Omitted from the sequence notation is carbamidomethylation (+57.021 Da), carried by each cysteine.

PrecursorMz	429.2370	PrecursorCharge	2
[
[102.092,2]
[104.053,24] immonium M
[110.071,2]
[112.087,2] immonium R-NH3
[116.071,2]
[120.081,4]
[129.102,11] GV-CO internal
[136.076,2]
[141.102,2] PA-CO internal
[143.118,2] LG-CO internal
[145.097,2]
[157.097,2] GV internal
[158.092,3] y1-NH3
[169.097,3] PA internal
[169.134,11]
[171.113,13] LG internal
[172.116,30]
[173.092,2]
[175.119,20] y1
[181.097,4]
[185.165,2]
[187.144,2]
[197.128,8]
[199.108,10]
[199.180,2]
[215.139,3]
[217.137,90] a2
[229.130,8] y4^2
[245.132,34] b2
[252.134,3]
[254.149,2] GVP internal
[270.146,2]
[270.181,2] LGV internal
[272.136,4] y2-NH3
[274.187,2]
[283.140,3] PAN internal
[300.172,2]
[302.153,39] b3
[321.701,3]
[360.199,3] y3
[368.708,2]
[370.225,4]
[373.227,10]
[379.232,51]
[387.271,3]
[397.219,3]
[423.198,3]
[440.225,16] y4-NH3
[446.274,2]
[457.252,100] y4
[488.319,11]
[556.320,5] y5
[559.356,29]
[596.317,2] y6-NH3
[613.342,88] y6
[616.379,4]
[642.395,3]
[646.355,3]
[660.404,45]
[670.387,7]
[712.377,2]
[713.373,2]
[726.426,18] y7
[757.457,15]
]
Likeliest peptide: MLGVPANR (99%)
Monoisotopic mass: 856.4589 Da
Mass error: +0.6 ppm
Backbone bonds with an ion: 6 of 7
From protein: Xanthine dehydrogenase/oxidase (XDH, P47989)
Position in protein: 780-787
Organism: Homo sapiens
Residues whose order the peaks leave open: A6-N7
Likely interfering peptide: VPTATLVR/2 at m/z 428.77, with 197.128 b2 | 274.187 y2 | 387.271 y3 | 488.319 y4 | 559.356 y5 | 660.404 y6 | 757.457 y7

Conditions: The sample originates from Homo sapiens. The protease used was trypsin. The technique used to fragment the peptides was HCD.